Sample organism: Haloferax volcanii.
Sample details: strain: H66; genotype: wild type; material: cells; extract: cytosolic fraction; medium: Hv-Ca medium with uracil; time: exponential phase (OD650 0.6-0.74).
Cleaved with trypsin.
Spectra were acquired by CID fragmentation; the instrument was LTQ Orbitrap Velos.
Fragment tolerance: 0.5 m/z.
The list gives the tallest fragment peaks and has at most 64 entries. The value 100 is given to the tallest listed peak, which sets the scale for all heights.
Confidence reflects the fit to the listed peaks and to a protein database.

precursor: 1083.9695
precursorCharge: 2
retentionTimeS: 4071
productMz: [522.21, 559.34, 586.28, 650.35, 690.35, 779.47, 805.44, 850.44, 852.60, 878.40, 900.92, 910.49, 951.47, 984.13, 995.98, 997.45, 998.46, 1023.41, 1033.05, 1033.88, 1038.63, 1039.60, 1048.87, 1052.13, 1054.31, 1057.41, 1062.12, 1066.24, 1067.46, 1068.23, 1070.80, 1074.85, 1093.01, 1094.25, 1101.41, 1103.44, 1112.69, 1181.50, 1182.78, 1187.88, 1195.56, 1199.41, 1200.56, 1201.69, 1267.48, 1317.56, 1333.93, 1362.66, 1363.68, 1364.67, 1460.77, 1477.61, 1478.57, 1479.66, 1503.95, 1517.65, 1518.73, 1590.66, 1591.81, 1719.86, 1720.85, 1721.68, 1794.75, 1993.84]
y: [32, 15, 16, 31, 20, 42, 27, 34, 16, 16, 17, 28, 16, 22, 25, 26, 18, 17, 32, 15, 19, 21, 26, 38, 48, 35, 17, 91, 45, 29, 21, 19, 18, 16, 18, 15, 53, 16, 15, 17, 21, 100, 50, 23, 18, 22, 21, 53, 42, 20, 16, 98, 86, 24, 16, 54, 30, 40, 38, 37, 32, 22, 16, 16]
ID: NSFVEIDYSDM[Oxidation]AEQM[Oxidation]LSR
P(correct): 0.99
Competing matches: none found
Theoretical neutral mass: 2165.9245 Da
Precursor mass error: -0.0 ppm
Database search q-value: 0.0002
From protein: Volactin (volA, D4GU28)
Position in protein: 29-46
Stretches of unproven order: N1-V4, M15-R18
Ion assignments: 1199.41 [y10] | 1477.61 [y12] | 1478.57 [y12 isotope] | 1517.65 [b13] | 1112.69 [y9] | 1362.66 [y11] | 1200.56 [y10 isotope] | 779.47 [y6] | 1363.68 [y11 isotope] | 1590.66 [y13] | 1591.81 [y13 isotope] | 1719.86 [y14] | 850.44 [y7] | 1720.85 [y14 isotope] | 522.21 [y4] | 650.35 [y5] | 1518.73 [b13 isotope] | 805.44 [b7] | 997.45 [y8] | 1317.56 [b11] | 690.35 [b6] | 1074.85 [parent-H2O++] | 998.46 [y8 isotope] | 900.92 [y15-H2O++] | 951.47 [b8-NH3] | 1181.50 [y10-H2O] | 559.34 [b5-H2O]